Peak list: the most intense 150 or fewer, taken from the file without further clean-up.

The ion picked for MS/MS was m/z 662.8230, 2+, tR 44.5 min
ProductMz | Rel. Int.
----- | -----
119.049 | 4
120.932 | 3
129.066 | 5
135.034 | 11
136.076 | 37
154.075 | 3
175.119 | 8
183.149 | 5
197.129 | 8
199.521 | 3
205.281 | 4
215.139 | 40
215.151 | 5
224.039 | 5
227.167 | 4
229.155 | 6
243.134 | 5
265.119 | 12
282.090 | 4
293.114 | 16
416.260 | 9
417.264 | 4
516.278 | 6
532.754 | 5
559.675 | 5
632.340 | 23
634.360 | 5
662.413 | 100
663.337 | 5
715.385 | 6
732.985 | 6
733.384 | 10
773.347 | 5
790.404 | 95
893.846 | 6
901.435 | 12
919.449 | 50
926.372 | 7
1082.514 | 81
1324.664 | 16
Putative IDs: {"EIYEGTSEIQR": "firm"}
Monoisotopic mass: 1323.6307 Da | Intensity explained: 63% | Source protein: Short-chain specific acyl-CoA dehydrogenase, mitochondrial (ACADS, P16219) | Protein's organism: Homo sapiens | Neutral mass: 1323.631 Da
Ion assignments:
136.076: imm(Y)
175.119: y1+
215.139: a2+
243.134: b2+
265.119: int(YE-CO)
293.114: int(YE)
416.260: y3+
417.264: y3+ 13C
532.754: y9-H2O++
632.340: y5+
733.384: y6+
790.404: y7+
901.435: y8-H2O+
919.449: y8+
1082.514: y9+

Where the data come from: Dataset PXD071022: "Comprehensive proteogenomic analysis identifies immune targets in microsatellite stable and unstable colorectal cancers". The sample originates from Homo sapiens. Conditions of this sample: material: primary tumor tissue (colon); clinical group: colorectal adenocarcinoma; extract: HLA class I peptides (W6/32 immunoprecipitation). Undigested sample; no protease applied. The instrument was Orbitrap Ascend.